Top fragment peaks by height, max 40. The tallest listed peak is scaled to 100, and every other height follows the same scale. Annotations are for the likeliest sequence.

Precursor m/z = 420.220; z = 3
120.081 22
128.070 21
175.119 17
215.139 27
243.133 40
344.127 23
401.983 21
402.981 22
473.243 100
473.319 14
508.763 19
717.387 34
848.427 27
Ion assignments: y1 = 175.119, y4 = 473.319, y6 = 717.387, y7 = 848.427, y8++ = 473.243, y9++ = 508.763, b2 = 243.133, a2 = 215.139, internal PMD = 344.127
Possible peptides: {"IEAPMDEGLKR": "near certain"}
Modified residues: none
Chemical formula: C53H91N15O18S
Calculated mass: 1257.6387 Da
Share of listed intensity explained: 78%
Protein: Ribosomal large subunit pseudouridine synthase C (rluC, P0AA39)
Organism: Escherichia coli
Order not shown by the fragments: I1-E2, D6-E7, G8-K10

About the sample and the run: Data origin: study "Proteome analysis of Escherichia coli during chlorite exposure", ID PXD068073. The sample originates from Escherichia coli. The digest was prepared with trypsin. For these measurements the instrument was Orbitrap Astral.